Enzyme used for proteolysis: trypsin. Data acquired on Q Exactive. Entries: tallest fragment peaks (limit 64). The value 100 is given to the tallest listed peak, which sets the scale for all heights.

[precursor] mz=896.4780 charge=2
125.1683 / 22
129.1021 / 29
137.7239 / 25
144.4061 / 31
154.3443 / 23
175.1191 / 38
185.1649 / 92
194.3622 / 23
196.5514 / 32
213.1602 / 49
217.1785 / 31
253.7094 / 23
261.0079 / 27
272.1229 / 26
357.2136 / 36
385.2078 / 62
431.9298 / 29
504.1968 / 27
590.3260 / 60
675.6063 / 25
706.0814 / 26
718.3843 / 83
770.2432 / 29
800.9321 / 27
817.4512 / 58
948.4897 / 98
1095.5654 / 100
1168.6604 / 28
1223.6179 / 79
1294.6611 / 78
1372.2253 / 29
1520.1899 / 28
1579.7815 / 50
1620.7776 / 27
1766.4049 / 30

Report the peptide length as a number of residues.
Number of residues: 16.

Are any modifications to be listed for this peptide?
No modification to report.

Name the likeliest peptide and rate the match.
IVGDLAQFMVQNSLTR (99%)

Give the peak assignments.
y1 = 175.1191, a2 = 185.1649, b2 = 213.1602, int(VGD) = 272.1229, a4 = 357.2136, b4 = 385.2078, y5 = 590.3260, y6 = 718.3843, y7 = 817.4512, y8 = 948.4897, y9 = 1095.5654, y10 = 1223.6179, y11 = 1294.6611, y14 = 1579.7815

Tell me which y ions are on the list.
y1, y5, y6, y7, y8, y9, y10, y11 and y14.